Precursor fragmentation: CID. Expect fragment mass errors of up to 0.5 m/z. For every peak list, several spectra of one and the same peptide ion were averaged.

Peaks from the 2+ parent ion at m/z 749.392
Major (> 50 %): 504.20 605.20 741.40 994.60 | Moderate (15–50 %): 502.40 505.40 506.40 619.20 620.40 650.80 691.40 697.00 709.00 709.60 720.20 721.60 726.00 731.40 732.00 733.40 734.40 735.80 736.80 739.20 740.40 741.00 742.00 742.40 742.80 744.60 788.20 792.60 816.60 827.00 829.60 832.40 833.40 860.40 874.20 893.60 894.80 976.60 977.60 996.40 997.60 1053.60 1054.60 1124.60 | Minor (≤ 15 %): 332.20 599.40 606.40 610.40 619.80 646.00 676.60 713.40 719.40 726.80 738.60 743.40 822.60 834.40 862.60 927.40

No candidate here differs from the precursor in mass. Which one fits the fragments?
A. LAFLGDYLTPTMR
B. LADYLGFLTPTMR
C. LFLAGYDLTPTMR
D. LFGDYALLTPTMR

Pick C, LFLAGYDLTPTMR.

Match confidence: 0.99
Assignments: 502.40 is b5; 504.20 is y4; 505.40 is y4 13C; 605.20 is y5; 740.40 is prec-H2O^2; 833.40 is y7; 834.40 is y7 13C; 893.60 is b8; 976.60 is b9-H2O; 994.60 is b9; 996.40 is y8; 1053.60 is y9; 1054.60 is y9 13C; 1124.60 is y10